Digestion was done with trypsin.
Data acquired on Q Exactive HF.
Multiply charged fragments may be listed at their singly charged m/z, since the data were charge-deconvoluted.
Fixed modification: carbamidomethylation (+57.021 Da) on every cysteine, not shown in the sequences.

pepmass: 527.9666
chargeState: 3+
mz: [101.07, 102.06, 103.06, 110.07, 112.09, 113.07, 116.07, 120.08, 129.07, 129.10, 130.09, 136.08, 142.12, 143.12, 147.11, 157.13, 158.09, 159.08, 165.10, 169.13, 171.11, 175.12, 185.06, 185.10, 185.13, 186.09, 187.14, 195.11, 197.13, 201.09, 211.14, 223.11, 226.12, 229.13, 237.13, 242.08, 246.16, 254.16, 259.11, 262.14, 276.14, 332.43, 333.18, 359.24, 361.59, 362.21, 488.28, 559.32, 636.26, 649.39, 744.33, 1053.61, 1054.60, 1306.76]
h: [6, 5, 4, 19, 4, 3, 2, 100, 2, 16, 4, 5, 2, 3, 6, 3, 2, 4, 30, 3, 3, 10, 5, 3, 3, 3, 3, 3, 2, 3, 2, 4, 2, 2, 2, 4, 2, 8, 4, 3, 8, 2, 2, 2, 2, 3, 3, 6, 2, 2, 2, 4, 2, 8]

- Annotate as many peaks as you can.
  y(1) = 175.12; y(2) = 246.16; y(3) = 359.24; y(4) = 488.28; y(5) = 559.32; y(10) = 1053.61; y(12) = 1306.76; b(2) = 276.14; y(1)-NH3 = 158.09; y(2)-NH3 = 229.13; b(2)-NH3 = 259.11; internal VA-CO = 143.12; internal IA-CO = 157.13; internal PV-CO = 169.13; internal VA = 171.11; internal IA = 185.13; internal PV = 197.13; internal AE = 201.09; internal QP = 226.12; internal PR = 254.16; Imm-Q = 101.07; Imm-E = 102.06; Imm-R-NH3 = 112.09; Imm-F = 120.08

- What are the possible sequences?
  FQPRPVAQVAEIAR
Reliability: 99%
Also possible: none close

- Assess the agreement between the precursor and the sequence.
  The deviation from the calculated m/z of 527.9668 is -0.5 ppm.